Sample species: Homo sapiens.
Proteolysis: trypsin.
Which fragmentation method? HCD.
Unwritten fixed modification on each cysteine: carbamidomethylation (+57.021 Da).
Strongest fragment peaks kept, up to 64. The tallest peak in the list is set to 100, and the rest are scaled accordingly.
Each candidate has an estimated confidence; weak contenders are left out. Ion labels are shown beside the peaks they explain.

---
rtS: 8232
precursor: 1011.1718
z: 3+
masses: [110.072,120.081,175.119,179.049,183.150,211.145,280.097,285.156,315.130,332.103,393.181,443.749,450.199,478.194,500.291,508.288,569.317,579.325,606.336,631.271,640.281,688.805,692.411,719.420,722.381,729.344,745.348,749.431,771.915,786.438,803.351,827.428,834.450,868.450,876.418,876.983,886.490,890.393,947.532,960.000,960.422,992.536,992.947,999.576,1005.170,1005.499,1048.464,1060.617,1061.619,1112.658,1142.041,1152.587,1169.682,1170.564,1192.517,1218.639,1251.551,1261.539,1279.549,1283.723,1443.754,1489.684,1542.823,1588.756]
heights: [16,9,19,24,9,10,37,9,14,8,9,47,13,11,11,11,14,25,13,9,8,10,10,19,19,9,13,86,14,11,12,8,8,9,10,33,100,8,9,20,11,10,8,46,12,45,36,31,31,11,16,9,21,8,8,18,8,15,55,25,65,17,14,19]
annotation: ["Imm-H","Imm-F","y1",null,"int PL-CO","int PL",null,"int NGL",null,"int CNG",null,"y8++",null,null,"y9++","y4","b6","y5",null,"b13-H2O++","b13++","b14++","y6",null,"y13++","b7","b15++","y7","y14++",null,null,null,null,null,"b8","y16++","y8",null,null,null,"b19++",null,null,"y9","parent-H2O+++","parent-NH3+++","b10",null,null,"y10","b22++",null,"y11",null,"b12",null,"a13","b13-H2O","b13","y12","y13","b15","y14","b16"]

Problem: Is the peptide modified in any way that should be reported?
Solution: No reportable modification.

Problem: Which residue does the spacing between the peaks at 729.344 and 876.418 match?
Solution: The peaks are 147.074 apart, matching phenylalanine (F) with residue mass 147.068.

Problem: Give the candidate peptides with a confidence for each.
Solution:
- GRQAGVCFGDSGSPLVCNGLIHGIASFVR - very high

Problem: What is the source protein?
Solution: Neutrophil elastase (ELANE, P08246), residues 192 to 220.